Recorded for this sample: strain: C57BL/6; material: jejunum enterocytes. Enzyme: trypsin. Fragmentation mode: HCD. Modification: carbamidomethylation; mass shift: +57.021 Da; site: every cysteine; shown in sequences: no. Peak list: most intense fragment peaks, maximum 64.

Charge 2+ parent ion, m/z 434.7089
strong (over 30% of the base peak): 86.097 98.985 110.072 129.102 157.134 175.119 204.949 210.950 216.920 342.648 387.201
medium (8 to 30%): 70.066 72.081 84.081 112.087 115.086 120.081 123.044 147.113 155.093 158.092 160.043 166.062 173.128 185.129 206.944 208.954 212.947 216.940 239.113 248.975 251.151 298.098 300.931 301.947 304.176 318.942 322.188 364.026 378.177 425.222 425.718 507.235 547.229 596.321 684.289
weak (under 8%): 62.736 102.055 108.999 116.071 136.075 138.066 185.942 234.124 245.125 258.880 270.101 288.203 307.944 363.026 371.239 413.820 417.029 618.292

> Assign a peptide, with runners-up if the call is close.
ALHCPDR, probability 85%

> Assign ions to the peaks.
ion	m/z
imm. P	70.066
imm. L/I	86.097
imm. H	110.072
imm. R-NH3	112.087
a2	157.134
y1-NH3	158.092
y1	175.119
b2	185.129
b3-H2O	304.176
b3	322.188
y5++	342.648
y3	387.201
y4	547.229
y5	684.289

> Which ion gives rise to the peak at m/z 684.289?
Identity of m/z 684.289: y5 - the last 5 residues (HCPDR), charge 1+.

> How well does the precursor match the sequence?
Error +1.3 ppm vs. calculated m/z 434.7083.